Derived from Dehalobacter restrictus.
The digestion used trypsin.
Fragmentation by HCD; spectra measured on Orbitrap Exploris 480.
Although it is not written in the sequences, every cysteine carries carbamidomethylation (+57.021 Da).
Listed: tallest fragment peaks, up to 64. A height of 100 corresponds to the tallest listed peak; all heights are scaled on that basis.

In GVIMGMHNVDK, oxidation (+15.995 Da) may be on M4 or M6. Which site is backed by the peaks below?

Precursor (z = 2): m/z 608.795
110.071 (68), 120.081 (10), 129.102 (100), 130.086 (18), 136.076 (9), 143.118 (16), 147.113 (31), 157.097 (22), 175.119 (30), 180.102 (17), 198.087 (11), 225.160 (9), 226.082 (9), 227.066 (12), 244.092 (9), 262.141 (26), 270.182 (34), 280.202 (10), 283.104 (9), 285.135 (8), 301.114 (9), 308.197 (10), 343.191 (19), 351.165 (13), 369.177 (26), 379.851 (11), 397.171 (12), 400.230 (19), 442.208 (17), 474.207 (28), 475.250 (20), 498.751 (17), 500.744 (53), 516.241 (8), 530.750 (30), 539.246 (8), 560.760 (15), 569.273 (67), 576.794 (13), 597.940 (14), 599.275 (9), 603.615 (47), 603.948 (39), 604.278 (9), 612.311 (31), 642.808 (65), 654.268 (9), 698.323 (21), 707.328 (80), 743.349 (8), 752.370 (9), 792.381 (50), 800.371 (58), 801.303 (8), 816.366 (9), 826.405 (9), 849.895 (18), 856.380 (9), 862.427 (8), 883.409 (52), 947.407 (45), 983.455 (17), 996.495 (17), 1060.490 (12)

The modification lies on M4, hence GVIM(+15.99)GMHNVDK. With the modification on M4 there is a fit to y6 at 743.349 and y7 at 800.371; with it on M6 there is not.

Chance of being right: 98%
Ions assigned: imm(H) 110.071, a2 129.102, y1-17 130.086, y1 147.113, b2 157.097, y2 262.141, b3 270.182, y8-64^2+ 442.208, y8^2+ 474.207, y4 475.250, y9-64^2+ 498.751, y9^2+ 530.750, precursor-64^2+ 576.794, y5 612.311, y6 743.349, b8-64 792.381, y7 800.371, b8 856.380, y8-64 883.409, y8 947.407, y9-64 996.495, y9 1060.490